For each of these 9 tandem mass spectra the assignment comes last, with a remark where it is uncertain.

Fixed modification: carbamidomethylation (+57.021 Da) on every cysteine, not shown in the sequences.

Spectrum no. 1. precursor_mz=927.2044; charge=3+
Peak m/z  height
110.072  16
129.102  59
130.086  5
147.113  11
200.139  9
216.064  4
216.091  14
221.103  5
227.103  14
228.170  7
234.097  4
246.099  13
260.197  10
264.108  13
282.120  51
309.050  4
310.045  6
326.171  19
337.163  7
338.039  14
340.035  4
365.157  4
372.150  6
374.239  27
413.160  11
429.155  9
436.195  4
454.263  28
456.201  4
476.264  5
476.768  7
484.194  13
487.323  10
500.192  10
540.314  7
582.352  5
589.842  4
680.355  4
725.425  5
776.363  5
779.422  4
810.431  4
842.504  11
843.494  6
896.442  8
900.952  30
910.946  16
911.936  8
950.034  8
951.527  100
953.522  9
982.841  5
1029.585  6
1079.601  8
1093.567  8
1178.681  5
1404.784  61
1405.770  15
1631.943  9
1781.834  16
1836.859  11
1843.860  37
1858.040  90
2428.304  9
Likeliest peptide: no confident match
Observed mass: 2778.591 Da

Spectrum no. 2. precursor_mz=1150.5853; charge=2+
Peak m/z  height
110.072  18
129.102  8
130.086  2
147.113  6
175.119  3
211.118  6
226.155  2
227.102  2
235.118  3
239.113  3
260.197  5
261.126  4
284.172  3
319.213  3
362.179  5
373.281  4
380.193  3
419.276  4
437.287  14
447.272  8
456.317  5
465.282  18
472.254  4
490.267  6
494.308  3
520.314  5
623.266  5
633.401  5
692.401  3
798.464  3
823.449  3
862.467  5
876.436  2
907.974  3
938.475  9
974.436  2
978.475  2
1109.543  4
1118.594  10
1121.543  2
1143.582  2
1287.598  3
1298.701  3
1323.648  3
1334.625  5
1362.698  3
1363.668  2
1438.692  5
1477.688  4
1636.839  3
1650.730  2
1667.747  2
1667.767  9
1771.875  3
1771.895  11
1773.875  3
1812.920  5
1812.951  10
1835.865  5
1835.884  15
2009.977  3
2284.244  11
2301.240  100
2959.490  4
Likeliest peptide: unidentified
Observed mass: 2299.156 Da

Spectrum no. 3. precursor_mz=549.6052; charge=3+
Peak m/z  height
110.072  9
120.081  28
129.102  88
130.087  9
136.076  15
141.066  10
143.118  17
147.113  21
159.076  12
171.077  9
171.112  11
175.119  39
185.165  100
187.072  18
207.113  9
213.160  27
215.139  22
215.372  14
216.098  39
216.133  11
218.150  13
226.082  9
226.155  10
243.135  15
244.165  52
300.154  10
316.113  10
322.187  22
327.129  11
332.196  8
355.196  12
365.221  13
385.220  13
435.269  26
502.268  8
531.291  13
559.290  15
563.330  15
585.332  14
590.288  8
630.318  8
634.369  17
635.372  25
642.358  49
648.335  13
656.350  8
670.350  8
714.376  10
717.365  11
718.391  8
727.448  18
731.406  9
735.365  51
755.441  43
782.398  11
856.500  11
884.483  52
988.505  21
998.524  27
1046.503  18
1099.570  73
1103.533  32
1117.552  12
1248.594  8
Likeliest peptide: IEGVMAGEEGEELRK
Match probability: 90%
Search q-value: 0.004
Source protein: Glycosyltransferase (LOC100841252, I1I4B4)
Observed mass: 1645.794 Da
Order not fixed by the main ion series: I1-E2, G7-E9, G10-R14
Annotated peaks:
129.102 y1-H2O
130.087 y1-NH3
147.113 y1
215.139 a2
243.135 b2
300.154 b3
714.376 y6-NH3
731.406 y6
1046.503 y9
1117.552 y10
1248.594 y11

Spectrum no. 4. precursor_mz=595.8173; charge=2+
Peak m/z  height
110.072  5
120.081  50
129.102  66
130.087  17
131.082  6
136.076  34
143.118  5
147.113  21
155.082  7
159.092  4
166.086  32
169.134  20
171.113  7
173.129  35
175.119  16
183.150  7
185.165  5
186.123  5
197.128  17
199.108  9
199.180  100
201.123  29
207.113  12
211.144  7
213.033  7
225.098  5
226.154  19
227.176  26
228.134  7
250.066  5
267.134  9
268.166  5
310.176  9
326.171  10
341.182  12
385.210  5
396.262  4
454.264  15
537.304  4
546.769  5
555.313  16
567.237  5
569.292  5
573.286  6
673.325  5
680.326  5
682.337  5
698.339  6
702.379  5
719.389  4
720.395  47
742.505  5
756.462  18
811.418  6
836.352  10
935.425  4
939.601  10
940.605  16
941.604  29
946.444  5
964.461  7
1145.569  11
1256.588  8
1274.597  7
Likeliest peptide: IIEDPKDLTF
Match probability: 75%
Observed mass: 1189.620 Da
Annotated peaks:
120.081 Imm-F
166.086 y1
199.180 a2
227.176 b2
267.134 y2
341.182 int(DPK)
454.264 int(PKDL)
555.313 int(PKDLT)
702.379 y6-H2O
720.395 y6
811.418 b7
946.444 y8-H2O
964.461 y8

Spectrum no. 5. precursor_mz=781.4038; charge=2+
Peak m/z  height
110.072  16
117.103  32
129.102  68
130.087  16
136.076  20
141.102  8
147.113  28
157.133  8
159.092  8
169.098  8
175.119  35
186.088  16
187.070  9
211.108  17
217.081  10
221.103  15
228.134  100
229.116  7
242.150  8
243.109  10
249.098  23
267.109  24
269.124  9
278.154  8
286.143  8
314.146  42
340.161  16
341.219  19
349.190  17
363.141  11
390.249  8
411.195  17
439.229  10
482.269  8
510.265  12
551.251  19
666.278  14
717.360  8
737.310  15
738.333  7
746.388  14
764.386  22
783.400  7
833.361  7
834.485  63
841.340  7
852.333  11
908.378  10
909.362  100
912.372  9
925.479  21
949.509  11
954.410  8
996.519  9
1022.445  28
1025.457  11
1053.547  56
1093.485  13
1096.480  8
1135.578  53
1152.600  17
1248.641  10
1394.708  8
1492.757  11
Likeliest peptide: ANQLGEDPFSLSKR
Match probability: 90%
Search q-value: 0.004
Source protein: cysteine--tRNA ligase (LOC100837019, A0A0Q3EY75)
Observed mass: 1560.793 Da
Order not fixed by the main ion series: A1-N2, G5-E6, P8-L11, S12-K13
Annotated peaks:
175.119 y1
186.088 b2
314.146 b3
390.249 y3
834.485 y7
949.509 y8
1135.578 y10

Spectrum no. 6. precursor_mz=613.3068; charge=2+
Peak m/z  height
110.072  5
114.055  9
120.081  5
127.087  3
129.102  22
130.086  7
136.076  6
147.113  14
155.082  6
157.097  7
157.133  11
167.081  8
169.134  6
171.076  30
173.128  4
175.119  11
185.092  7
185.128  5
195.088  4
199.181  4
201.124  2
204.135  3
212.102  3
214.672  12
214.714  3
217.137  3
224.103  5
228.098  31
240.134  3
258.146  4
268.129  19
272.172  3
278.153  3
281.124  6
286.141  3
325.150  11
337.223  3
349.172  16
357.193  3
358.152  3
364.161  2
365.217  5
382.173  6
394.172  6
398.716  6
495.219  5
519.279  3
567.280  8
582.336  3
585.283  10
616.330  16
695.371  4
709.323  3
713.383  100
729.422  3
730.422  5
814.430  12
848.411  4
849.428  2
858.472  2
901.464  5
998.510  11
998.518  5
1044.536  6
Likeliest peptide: unassigned
Observed mass: 1224.599 Da

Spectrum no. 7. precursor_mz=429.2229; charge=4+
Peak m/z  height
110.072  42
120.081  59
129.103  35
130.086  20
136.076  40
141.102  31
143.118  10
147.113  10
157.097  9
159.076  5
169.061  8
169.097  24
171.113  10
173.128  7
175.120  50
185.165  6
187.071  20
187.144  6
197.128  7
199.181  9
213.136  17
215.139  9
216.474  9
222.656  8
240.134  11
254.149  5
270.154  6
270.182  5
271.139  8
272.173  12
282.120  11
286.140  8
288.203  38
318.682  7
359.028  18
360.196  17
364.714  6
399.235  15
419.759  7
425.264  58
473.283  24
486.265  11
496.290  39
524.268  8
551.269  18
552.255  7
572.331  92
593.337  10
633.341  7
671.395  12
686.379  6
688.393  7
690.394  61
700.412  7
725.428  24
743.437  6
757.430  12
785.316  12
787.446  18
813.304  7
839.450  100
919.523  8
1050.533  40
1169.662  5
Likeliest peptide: no confident match
Observed mass: 1712.862 Da

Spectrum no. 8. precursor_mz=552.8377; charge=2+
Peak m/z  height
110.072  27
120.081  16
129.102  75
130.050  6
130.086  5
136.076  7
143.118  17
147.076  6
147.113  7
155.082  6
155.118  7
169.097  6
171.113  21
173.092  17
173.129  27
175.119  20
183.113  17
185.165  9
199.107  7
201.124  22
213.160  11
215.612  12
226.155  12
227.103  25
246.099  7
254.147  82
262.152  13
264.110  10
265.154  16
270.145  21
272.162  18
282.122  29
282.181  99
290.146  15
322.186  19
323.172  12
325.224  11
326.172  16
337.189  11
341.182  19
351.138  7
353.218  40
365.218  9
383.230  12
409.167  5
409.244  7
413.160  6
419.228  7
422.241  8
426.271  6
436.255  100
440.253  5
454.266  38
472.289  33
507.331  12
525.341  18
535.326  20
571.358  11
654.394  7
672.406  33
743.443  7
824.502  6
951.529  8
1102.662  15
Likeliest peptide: not identified
Observed mass: 1103.661 Da

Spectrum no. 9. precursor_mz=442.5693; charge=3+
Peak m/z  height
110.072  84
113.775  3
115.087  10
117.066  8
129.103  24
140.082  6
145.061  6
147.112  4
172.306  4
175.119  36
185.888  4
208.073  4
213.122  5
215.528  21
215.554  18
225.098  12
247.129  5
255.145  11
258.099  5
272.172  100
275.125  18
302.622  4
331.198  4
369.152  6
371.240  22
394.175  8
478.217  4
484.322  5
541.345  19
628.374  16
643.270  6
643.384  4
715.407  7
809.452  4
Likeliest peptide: unknown
Observed mass: 1324.686 Da

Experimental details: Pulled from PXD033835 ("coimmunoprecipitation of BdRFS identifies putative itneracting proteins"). Organism(s): Brachypodium distachyon. The proteins had been digested by trypsin. Note that the instrument was Q Exactive HF. The peak lists were processed by MaxQuant, which moves fragments of known charge to their 1+ m/z.